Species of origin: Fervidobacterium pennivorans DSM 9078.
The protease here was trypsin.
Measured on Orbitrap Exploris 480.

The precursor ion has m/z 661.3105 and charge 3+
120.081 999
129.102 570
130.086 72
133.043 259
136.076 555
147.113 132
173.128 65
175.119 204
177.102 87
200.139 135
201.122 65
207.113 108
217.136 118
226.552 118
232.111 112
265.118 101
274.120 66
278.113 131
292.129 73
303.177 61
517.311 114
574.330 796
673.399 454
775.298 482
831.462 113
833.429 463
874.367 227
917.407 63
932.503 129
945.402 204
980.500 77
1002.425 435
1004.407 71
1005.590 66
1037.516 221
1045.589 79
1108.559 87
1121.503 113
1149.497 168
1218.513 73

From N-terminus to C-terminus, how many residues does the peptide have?
It contains 17 residues.

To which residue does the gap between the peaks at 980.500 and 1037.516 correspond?
Peak-to-peak difference 57.016; matches glycine (G), residue mass 57.021.

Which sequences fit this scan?
SDRDWDVAGFC[+57.0215]VGTLQR, 99%

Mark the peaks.
immonium F 120.081, immonium C(cam) 133.043, y1 175.119, y2 303.177, y4 517.311, y5 574.330, y6 673.399, b6 775.298, y7 833.429, b7 874.367, a8 917.407, b8 945.402, y8 980.500, b9 1002.425, y9 1037.516, y10 1108.559, a10 1121.503, b10 1149.497